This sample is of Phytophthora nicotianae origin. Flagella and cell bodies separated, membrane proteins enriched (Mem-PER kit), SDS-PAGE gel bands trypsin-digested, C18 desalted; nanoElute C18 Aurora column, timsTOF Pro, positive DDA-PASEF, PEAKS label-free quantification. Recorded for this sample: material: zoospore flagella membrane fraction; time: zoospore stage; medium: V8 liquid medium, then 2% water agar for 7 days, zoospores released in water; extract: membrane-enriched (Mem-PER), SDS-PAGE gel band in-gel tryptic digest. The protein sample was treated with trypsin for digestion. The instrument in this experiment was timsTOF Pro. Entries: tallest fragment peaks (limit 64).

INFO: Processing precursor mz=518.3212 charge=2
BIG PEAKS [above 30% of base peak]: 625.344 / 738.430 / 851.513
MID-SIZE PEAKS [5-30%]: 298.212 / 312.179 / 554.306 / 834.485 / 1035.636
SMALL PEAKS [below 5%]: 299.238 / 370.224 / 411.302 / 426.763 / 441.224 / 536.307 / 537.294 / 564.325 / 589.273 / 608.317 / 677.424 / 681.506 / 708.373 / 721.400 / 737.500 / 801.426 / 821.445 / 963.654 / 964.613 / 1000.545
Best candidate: ALLLALEHR
Assignment confidence: confident, 99%
Formula: C47H82N14O12
Theoretical neutral mass: 1034.6237 Da
Mass error: +4.0 ppm
Share of listed intensity explained: 91%
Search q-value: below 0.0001
Fragment ions: b3 (298.21); y2 (312.18); b4 (411.30); y3 (441.22); y4 (554.31); y5-NH3 (608.32); y5 (625.34); y6-NH3 (721.40); y6 (738.43); y7-NH3 (834.49); y7 (851.51); precursor (1035.64)